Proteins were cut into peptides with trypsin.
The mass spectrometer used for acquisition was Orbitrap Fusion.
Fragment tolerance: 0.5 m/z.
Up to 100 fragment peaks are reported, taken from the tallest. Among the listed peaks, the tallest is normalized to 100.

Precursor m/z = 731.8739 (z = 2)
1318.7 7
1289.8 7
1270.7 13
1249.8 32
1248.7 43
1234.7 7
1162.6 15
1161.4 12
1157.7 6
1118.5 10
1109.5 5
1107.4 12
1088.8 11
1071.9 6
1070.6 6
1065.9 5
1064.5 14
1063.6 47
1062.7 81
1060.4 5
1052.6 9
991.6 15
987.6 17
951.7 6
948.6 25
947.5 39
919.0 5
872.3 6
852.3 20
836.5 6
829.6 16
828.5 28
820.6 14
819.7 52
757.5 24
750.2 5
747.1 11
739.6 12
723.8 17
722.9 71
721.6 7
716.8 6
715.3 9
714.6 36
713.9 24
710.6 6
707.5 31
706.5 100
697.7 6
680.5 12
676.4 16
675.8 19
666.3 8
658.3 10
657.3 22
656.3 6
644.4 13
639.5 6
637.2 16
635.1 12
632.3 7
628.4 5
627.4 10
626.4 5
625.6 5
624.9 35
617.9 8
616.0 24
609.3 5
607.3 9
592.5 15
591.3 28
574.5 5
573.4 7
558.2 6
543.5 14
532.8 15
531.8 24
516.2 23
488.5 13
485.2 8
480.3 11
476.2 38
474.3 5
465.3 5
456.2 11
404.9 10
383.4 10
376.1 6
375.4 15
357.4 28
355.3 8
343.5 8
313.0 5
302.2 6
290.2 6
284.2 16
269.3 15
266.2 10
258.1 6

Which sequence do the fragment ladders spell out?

The 2+ precursor ion, m/z 731.8739, has neutral mass 1461.733 Da.

Series: y; read from: C-terminus; start: water plus a proton (19.018):
y? 375.4: +356.4 = an unread stretch
y? 476.2: +100.8 = T
y? 591.3: +115.1 = D
y? 706.5: +115.2 = D
y? 819.7: +113.2 = L/I
y? 947.5: +127.8 = K/Q
y? 1062.7: +115.2 = D
y? 1248.7: +186.0 = perhaps W, or A + D, or E + G, or S + V (order unknown)
Final y -> MH+: 214.0 = perhaps D + V, or L/I + T (order unknown)

b ions: N-terminus first, starting mass one proton (1.007):
b? 302.2: +301.2 = perhaps D + W (order unknown)
b? 516.2: +214.0 = perhaps D + V, or L/I + T (order unknown)
b? 644.4: +128.2 = K/Q
b? 757.5: +113.1 = L/I
b? 987.6: +230.1 = perhaps D + D, or E + T, or M + V (order unknown)
b? 1088.8: +101.2 = T
From the last b ion to the whole peptide (MH+ - H2O): 355.9 = an unread stretch

The complement of y 1248.7 lies 87.2 from b 302.2: S
The complement of y 1062.7 lies 98.8 from b 302.2: V

Partial sequence: {214.0}SVD(K/Q)LDDT{356.4}. I and L are not distinguished.

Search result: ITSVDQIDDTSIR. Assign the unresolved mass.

IT weighs 214.132, for the gap of 214.0.
SIR weighs 356.217, for the gap of 356.4.
The whole peptide comes to 1461.731 Da, against 1461.733 measured.

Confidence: 99%
Fragment assignments: b3-18 284.2; b3 302.2; y3 375.4; b4-18 383.4; y8^2 474.3; y4 476.2; a5 488.5; b5 516.2; y5-18 573.4; y5 591.3; y11^2 624.9; b6-18 626.4; b6-17 627.4; b6-17+i 628.4; b6 644.4; y6 706.5; y6+i 707.5; parent-18^2 722.9; b7-18 739.6; b7 757.5; y7 819.7; y7+i 820.6; y8 947.5; y8+i 948.6; b9 987.6; y9 1062.7; y9+i 1063.6; b10-18 1070.6; b10 1088.8; b11-18 1157.7; y11 1248.7; y11+i 1249.8; b12-18 1270.7